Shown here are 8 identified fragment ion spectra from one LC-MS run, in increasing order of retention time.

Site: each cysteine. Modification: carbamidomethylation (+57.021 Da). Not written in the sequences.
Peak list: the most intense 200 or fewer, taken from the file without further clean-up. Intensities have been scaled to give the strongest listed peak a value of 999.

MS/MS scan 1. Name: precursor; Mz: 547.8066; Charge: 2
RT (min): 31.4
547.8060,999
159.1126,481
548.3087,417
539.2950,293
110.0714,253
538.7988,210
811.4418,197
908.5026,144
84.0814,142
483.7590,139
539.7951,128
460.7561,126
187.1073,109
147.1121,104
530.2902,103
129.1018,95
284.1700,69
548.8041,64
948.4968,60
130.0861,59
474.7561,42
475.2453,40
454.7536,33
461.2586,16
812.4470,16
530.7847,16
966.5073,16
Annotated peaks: K-NH3 immonium (84.0814), H immonium (110.0714), y1-H2O (129.1018), y1-NH3 (130.0861), y1 (147.1121), a2 (159.1126), b2 (187.1073), y2 (284.1700), y8(2+) (454.7536), b9(2+) (474.7561), precursor-H2O(2+) (538.7988), precursor-NH3(2+) (539.2950), precursor-NH3(2+)+i (539.7951), precursor(2+) (547.8060), precursor(2+)+i (548.3087), b8 (811.4418), b8+i (812.4470), y8 (908.5026), b9 (948.4968)
Match: SVSGRLPNHK
Probability correct: 90%
Next best: none found
Molecular formula: C46H79N17O14

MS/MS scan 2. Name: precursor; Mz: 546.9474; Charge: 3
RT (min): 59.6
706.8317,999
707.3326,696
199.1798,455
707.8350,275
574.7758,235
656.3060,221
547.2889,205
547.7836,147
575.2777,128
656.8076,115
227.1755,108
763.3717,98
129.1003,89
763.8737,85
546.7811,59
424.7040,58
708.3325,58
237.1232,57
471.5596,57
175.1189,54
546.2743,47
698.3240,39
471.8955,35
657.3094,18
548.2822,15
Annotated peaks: y1 (175.1189), a2 (199.1798), b2 (227.1755), y7(2+) (424.7040), y12(3+) (471.5596), y12(3+)+i (471.8955), y10(2+) (574.7758), y10(2+)+i (575.2777), y11(2+) (656.3060), y11(2+)+i (656.8076), y11(2+)+2i (657.3094), y12-NH3(2+) (698.3240), y12(2+) (706.8317), y12(2+)+i (707.3326), y12(2+)+2i (707.8350), y12(2+)+3i (708.3325), y13(2+) (763.3717), y13(2+)+i (763.8737)
Match: LITYGKDRDEAMAR
Probability correct: 90%
Next best: none found
Molecular formula: C69H115N21O23S

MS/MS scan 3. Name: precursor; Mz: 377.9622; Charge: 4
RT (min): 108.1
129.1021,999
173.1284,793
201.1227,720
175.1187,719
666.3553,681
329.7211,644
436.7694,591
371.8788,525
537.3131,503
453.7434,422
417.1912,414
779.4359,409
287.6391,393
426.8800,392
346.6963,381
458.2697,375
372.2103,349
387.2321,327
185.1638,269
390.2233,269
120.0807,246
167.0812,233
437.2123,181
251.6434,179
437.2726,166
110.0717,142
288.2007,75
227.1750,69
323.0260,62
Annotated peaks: y1-H2O (129.1021), y6(2+) (390.2233), b3 (417.1912), y4 (537.3131), y5 (666.3553), y6 (779.4359)
Match: MREITVLEAYRK
Probability correct: 90%
Next best: none found
Molecular formula: C66H113N19O19S

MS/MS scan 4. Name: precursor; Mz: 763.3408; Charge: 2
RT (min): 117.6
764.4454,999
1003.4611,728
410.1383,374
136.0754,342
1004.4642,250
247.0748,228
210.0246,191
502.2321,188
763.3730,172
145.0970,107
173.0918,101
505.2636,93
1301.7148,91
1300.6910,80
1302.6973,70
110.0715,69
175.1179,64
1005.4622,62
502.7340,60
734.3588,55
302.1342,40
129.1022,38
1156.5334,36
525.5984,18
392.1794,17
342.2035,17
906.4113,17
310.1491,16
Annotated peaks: Y immonium (136.0754), y1 (175.1179), b2 (247.0748), int. DYL (392.1794), b3 (410.1383), y9(2+) (502.2321), y9(2+)+i (502.7340), y4 (505.2636), y6 (734.3588), y8 (906.4113), y9 (1003.4611), y9+i (1004.4642), y9+2i (1005.4622)
Match: MDYLPGDTQMAQR
Probability correct: 99%
Next best: none found
Molecular formula: C63H100N18O22S2

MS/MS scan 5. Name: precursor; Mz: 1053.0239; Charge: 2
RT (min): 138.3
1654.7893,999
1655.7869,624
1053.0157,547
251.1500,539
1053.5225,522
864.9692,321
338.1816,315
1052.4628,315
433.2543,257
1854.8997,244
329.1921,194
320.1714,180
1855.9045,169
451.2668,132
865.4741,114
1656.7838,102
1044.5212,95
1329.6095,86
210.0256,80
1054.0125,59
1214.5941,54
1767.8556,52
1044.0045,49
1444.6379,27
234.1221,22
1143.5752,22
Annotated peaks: b2 (251.1500), b3-H2O (320.1714), y3 (329.1921), b3 (338.1816), b4-H2O (433.2543), b4 (451.2668), precursor-H2O(2+) (1044.0045), precursor-NH3(2+) (1044.5212), y12 (1214.5941), y13 (1329.6095), y14 (1444.6379), y16 (1654.7893), y16+i (1655.7869), y16+2i (1656.7838), y17 (1767.8556), y18 (1854.8997), y18+i (1855.9045)
Match: LHSLPIDDAALEQACAAPGR
Probability correct: 90%
Next best: none found
Molecular formula: C89H145N27O30S

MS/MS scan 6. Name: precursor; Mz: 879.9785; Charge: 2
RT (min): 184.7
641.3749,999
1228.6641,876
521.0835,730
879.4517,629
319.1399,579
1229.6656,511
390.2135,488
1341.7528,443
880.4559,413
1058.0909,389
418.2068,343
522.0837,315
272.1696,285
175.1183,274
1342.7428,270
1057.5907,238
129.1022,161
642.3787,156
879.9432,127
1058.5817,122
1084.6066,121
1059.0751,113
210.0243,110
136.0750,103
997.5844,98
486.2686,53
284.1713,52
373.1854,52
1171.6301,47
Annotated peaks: y1-H2O (129.1022), y2 (284.1713), b3 (319.1399), a4 (390.2135), b4 (418.2068), y5 (641.3749), y5+i (642.3787), y9 (997.5844), y10 (1084.6066), y11 (1171.6301), y12 (1228.6641), y12+i (1229.6656), y13 (1341.7528)
Match: FGNVLGSSGSVIPLFHK
Probability correct: 99%
Next best: none found
Molecular formula: C82H127N21O22

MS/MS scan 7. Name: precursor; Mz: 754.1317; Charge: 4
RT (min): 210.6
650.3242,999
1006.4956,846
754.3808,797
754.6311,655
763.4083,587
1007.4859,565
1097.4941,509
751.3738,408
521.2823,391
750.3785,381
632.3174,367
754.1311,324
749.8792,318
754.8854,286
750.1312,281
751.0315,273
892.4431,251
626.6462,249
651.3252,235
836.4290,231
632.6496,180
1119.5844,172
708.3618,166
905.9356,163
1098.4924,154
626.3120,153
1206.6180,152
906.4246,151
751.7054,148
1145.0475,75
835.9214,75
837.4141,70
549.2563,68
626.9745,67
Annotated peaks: y4 (521.2823), b16(3+) (632.3174), b16(3+)+i (632.6496), y5 (650.3242), y5+i (651.3252), precursor-NH3(4+) (749.8792), precursor-NH3(4+)+i (750.1312), precursor-NH3(4+)+2i (750.3785), b19(3+) (751.0315), precursor(4+) (754.1311), precursor(4+)+i (754.3808), precursor(4+)+2i (754.6311), precursor(4+)+3i (754.8854), y6 (763.4083), b14(2+) (835.9214), y14(2+) (837.4141), y7 (892.4431), y15(2+) (905.9356), y8 (1006.4956), y9 (1119.5844), y10 (1206.6180)
Match: KLATQALYQWHMAQHSLNEIEAQFR
Probability correct: 90%
Next best: none found
Molecular formula: C135H205N39O38S

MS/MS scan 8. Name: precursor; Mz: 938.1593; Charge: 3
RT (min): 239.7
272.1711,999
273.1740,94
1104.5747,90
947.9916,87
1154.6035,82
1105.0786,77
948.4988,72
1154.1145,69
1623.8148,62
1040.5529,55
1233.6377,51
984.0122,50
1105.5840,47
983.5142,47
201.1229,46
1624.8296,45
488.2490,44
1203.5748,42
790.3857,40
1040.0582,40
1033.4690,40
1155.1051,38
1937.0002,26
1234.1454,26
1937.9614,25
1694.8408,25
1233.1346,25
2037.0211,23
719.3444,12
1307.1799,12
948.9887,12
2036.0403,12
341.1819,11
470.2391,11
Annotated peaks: b2 (201.1229), y2 (272.1711), y2+i (273.1740), b5-H2O (488.2490), y6 (719.3444), y7 (790.3857), y17(2+) (947.9916), y17(2+)+i (948.4988), y18(2+) (983.5142), y18(2+)+i (984.0122), y9 (1033.4690), y19(2+) (1040.0582), y19(2+)+i (1040.5529), y20(2+) (1104.5747), y20(2+)+i (1105.0786), y20(2+)+2i (1105.5840), y21(2+) (1154.1145), y11 (1203.5748), y23(2+) (1233.1346), y23(2+)+i (1233.6377), y23(2+)+2i (1234.1454), y15-H2O (1623.8148), y15-H2O+i (1624.8296)
Match: SLFSAVELAPRDPILGLNEAFNADPR
Probability correct: 90%
Next best: none found
Molecular formula: C126H198N34O39

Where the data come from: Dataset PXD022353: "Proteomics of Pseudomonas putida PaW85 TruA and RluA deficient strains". Species of origin: Pseudomonas putida KT2440. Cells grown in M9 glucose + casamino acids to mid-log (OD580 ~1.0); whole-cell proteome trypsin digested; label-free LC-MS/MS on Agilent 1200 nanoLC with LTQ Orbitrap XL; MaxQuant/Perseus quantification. Conditions of this sample: strain: PaW85 (KT2440 isogenic); material: whole cells; genotype: rluA deletion; medium: M9 glucose + casamino acids; time: mid-log phase. Digested with trypsin. Spectra from LTQ Orbitrap XL.